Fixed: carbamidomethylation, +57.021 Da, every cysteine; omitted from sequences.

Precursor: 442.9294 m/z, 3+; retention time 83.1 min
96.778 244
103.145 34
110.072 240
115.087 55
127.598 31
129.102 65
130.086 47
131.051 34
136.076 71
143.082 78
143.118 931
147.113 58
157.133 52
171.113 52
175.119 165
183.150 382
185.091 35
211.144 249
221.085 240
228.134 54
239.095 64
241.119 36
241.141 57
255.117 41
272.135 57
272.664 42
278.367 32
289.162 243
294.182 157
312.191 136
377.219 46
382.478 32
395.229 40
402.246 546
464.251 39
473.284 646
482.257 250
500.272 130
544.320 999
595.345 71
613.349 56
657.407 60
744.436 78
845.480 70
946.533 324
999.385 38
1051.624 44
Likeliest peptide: GIPLTTSIAALNR, 99%
Elemental formula: C58H103N17O18
Calculated mass: 1325.7667 Da
Precursor mass error: -0.2 ppm
Intensity explained: 73%
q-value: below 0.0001
Protein match: Succinate dehydrogenase iron-sulfur subunit (sdhB, P08066)
Organism: Bacillus subtilis
Measured neutral mass: 1325.766 Da
Residues whose order the peaks leave open: G1-I2, P3-L4
What each peak is: 175.119 [y1]; 289.162 [y2]; 402.246 [y3]; 473.284 [y4]; 544.320 [y5]; 272.664 [y5++]; 657.407 [y6]; 744.436 [y7]; 845.480 [y8]; 946.533 [y9]; 171.113 [b2]; 272.135 [y2-NH3]; 143.118 [a2]; 115.087 [internal AA-CO]; 143.082 [internal AA]; 183.150 [internal IP-CO]; 211.144 [internal IP]; 228.134 [internal LN]; 294.182 [internal PLT-H2O]; 312.191 [internal PLT]; 500.272 [internal PLTTS]

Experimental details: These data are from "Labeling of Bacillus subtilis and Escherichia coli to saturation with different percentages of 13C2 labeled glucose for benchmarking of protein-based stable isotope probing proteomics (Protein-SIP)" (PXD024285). The study's record names Escherichia coli and Bacillus subtilis subsp. subtilis 6051-HGW. Conditions of this sample: strain: ATCC 6051; material: cells; medium: Bacillus minimal medium with glucose; treatment: glucose-2-13C labeling; dose: 0% 13C2 glucose (natural abundance). Protein digestion was performed with trypsin. MS instrument: Q Exactive Plus | fragmentation: HCD.